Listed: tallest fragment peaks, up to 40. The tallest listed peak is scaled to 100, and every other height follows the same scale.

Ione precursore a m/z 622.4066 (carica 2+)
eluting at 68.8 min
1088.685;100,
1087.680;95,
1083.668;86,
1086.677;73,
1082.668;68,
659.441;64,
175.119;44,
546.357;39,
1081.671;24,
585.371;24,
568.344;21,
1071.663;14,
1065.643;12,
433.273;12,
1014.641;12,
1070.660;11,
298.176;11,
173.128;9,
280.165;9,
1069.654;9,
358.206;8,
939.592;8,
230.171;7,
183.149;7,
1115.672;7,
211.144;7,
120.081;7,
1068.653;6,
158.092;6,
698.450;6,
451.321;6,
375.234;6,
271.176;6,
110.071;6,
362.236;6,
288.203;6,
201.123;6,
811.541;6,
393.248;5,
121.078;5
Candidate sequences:
#1 [TMTpro]-GALLPLSIR - secure, 99%
Chemical formula: C51[13C]7H103N13[15N]2O14 | Theoretical neutral mass: 1242.7984 Da | Mass error: +0.2 ppm | Explained intensity: 32% | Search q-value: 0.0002 | Protein: Exocyst complex component 2 (EXOC2, Q96KP1) | Neutral mass: 1242.799 Da
Matched peaks:
* 175.119 = y1 +R
* 288.203 = y2 +I
* 375.234 = y3 +S
* 585.371 = y5 +PL
* 698.450 = y6 +L
* 811.541 = y7 +L
* 362.236 = b1 +[TMTpro]-G
* 433.273 = b2 +A
* 546.357 = b3 +L
* 659.441 = b4 +L
* 158.092 = y1-NH3
* 271.176 = y2-NH3
* 358.206 = y3-NH3
* 568.344 = y5-NH3
* 280.165 = PLS-H2O internal
* 298.176 = PLS internal

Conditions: Sample organism: Homo sapiens. The sample: material: cells. The proteins were cleaved with trypsin. Frag. method: HCD.